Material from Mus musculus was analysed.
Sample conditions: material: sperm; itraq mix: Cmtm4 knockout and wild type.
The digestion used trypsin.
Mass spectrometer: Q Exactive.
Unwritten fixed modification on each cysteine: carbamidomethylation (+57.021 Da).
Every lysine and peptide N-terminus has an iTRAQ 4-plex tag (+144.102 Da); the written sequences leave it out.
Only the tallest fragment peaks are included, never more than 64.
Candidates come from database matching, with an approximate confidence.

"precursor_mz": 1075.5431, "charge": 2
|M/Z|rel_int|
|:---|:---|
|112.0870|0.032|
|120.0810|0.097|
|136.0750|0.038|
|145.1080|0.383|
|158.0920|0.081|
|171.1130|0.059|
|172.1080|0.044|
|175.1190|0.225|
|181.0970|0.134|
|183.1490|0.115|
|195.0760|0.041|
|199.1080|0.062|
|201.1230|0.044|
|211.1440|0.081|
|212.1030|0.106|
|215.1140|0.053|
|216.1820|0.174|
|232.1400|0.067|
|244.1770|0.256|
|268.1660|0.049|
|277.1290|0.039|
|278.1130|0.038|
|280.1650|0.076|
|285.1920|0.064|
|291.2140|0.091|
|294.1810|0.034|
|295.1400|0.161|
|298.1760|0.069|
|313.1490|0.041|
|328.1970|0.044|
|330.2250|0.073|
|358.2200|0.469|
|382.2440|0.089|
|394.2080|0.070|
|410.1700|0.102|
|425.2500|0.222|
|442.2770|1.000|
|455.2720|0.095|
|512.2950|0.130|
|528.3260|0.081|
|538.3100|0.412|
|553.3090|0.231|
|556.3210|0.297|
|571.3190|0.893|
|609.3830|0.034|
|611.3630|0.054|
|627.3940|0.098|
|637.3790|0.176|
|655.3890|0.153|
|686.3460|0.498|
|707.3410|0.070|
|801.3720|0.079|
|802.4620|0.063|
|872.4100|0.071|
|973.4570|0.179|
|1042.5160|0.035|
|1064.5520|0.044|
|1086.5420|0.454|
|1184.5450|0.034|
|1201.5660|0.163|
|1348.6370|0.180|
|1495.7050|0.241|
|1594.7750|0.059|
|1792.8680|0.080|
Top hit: VNPTVFFDITADDEPLGR
Chance of being right: 0.99
Modifications: only the fixed ones | Chemical formula: C94[13C]3H148N23[15N]O31 | Backbone bonds with an ion: 16 of 17 | Protein: Peptidyl-prolyl cis-trans isomerase A (Ppia, P17742) | Protein's organism: Mus musculus | Residues whose order the peaks leave open: P15-L16
What each peak is:
mz,ion
442.2770,y4
571.3190,y5
686.3460,y6
358.2200,b2
1086.5420,y10
538.3100,b4-H2O
145.1080,cleaved tag
556.3210,b4
244.1770,b1
1495.7050,y13
553.3090,y5-H2O
175.1190,y1
425.2500,y4-NH3
1348.6370,y12
973.4570,y9
637.3790,b5-H2O
216.1820,a1
1201.5660,y11
295.1400,internal NPT-H2O
655.3890,b5
181.0970,internal PT-H2O
183.1490,internal PL-CO
212.1030,internal NP
410.1700,internal FFD
627.3940,a5
120.0810,immonium F
455.2720,b3
158.0920,y1-NH3
528.3260,a4
211.1440,internal PL
1792.8680,y16
801.3720,y7
280.1650,internal PTV-H2O
330.2250,a2
872.4100,y8
707.3410,internal PTVFFD
298.1760,internal PTV
232.1400,y2
802.4620,b6
199.1080,internal PT
1594.7750,y14
171.1130,internal LG
215.1140,y2-NH3
268.1660,internal PLG
328.1970,y3-NH3
1064.5520,b8
201.1230,internal TV
313.1490,internal NPT
1184.5450,y11-NH3
112.0870,immonium R-NH3